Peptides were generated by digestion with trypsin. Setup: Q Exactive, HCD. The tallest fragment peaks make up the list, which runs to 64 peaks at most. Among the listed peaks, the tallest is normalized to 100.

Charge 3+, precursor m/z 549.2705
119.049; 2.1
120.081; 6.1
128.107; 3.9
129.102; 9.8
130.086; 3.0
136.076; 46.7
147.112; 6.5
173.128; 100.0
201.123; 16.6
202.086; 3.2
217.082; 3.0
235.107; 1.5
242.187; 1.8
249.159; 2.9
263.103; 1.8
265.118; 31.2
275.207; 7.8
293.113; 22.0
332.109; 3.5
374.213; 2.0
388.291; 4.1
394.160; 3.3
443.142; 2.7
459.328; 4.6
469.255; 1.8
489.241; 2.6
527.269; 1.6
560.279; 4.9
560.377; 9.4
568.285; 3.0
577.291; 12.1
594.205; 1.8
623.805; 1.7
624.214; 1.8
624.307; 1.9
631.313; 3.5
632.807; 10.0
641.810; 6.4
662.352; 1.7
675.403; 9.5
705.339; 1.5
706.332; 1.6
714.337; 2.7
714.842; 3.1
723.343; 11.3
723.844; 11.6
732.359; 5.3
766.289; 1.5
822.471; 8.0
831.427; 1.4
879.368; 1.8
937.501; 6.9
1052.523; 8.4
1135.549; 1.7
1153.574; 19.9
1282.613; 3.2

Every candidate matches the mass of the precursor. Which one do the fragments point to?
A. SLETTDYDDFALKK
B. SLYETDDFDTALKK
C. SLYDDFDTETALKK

Candidate B, SLYETDDFDTALKK. b and y ion matches: 6 for A, 16 for B and 9 for C.

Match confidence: 99%
Marked peaks:
120.081,Imm-F
129.102,y1-H2O+
130.086,y1-NH3+
136.076,Imm-Y
147.112,y1+
173.128,a2+
201.123,b2+
217.082,int(TD)
235.107,int(DF-CO)
242.187,int(LK)
263.103,int(DF)
265.118,int(YE-CO)
275.207,y2+
293.113,int(YE)
332.109,int(TDD)
388.291,y3+
394.160,int(YET)
459.328,y4+
469.255,y8++
560.377,y5+
568.285,y10-H2O++
577.291,y10++
632.807,y11-H2O++
641.810,y11++
675.403,y6+
714.337,y12-H2O++
714.842,y12-H2O++ iso1
723.343,y12++
723.844,y12++ iso1
822.471,y7+
937.501,y8+
1052.523,y9+
1153.574,y10+
1282.613,y11+